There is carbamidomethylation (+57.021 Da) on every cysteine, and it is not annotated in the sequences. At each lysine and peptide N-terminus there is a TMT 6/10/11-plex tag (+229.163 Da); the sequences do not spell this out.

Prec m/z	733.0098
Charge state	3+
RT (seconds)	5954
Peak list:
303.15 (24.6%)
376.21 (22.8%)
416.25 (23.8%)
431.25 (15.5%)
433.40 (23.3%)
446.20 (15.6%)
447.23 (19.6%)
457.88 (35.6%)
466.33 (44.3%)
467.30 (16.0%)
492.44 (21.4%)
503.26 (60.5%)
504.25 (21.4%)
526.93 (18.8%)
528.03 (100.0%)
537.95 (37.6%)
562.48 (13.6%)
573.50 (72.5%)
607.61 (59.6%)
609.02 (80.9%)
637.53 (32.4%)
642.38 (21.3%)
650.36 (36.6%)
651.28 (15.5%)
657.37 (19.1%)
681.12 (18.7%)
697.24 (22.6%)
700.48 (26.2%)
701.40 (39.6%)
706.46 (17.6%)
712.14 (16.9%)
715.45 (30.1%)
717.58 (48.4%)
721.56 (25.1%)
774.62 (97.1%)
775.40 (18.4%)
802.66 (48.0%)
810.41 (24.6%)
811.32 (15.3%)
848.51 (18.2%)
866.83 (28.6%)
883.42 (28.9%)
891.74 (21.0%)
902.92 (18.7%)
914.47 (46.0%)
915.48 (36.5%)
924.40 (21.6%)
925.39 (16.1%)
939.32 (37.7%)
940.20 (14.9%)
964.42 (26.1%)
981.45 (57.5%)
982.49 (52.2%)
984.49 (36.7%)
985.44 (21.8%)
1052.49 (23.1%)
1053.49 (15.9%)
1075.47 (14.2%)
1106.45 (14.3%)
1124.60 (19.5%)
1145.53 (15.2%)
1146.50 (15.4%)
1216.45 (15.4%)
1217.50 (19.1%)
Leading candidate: NSPEAWCAAGNCFSLQR
Chance of being right: 99%
Formula: C90[13C]4H142N27[15N]O29S2
Precursor mass error: +1.5 ppm
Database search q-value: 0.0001
Protein: Cell division cycle protein 27 homolog (CDC27, P30260)
Protein's organism: Homo sapiens
Residues whose order the peaks leave open: N1-S2, P3-E4, A5-W6, Q16-R17
Identified fragments:
b12++: 774.62
b9++: 609.02
b8++: 573.50
y4+: 503.26
y8+: 981.45
b6+: 914.47
y5+: 650.36
b10++: 637.53
y8-NH3+: 964.42
y6+: 810.41
y2+: 303.15
y3+: 416.25
y9+: 1052.49
y7+: 924.40
y4+ isotope: 504.25
y11++: 642.38
b4+: 657.37
y9++: 526.93
y7+ isotope: 925.39
y9+ isotope: 1053.49
b2+: 431.25
y5+ isotope: 651.28
b9+: 1216.45
y6+ isotope: 811.32
b8+: 1145.53
y10++: 562.48

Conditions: In terms of species, the sample is from Homo sapiens. Sample conditions: run type: fraction series; strain: Jurkat; material: cells; health: T-cell acute lymphoblastic leukemia cell line; time: 4 hours; tmt channels: vehicle (DMSO) x3, ALV1 1 µM, ALV2 1 µM; fraction: 3. Peptides were produced with trypsin as the protease. Mass spectrometer Orbitrap Fusion Lumos, fragmentation CID. The fragment scans are low resolution (about ±0.5 m/z).